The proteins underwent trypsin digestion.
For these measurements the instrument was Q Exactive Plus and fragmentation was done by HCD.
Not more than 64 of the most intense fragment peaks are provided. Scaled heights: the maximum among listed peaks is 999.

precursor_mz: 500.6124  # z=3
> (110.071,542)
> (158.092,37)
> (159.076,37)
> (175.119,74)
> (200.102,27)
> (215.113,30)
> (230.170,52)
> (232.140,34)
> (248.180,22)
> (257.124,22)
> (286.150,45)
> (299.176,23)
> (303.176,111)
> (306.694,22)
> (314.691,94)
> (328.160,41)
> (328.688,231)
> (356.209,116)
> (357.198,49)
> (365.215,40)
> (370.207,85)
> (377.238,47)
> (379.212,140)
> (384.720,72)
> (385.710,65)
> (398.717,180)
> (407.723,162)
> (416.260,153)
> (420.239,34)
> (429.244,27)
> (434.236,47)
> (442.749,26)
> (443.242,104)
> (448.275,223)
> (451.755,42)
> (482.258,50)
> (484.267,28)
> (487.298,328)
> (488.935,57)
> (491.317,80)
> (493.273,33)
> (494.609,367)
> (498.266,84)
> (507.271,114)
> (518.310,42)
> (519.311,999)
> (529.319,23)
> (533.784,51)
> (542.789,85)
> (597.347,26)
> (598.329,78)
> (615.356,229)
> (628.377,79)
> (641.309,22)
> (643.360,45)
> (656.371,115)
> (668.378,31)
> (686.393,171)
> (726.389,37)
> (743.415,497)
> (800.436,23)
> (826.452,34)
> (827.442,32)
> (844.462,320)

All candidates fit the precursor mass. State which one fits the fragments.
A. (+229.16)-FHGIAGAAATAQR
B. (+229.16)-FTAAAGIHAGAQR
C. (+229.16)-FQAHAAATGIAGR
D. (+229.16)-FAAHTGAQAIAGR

D; (+229.16)-FAAHTGAQAIAGR.

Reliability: confident
Fragment ions: 110.071 imm(H), 158.092 y1-NH3, 159.076 int(TG), 175.119 y1, 200.102 int(AQ), 215.113 y2-NH3, 230.170 tag ion, 232.140 y2, 257.124 int(GAQ), 286.150 y3-NH3, 303.176 y3, 328.160 int(GAQA), 328.688 b4++, 370.207 b5-H2O++, 377.238 b1, 379.212 b5++, 398.717 b6-H2O++, 407.723 b6++, 416.260 y4, 434.236 b7-H2O++, 443.242 b7++, 448.275 b2, 482.258 y10-H2O++, 487.298 y5, 491.317 a3, 494.609 precursor-H2O+++, 498.266 b8-H2O++, 507.271 b8++, 519.311 b3, 533.784 b9-H2O++, 542.789 b9++, 598.329 y6-NH3, 615.356 y6, 628.377 a4, 656.371 b4, 686.393 y7, 726.389 y8-NH3, 743.415 y8, 826.452 y9-H2O, 827.442 y9-NH3, 844.462 y9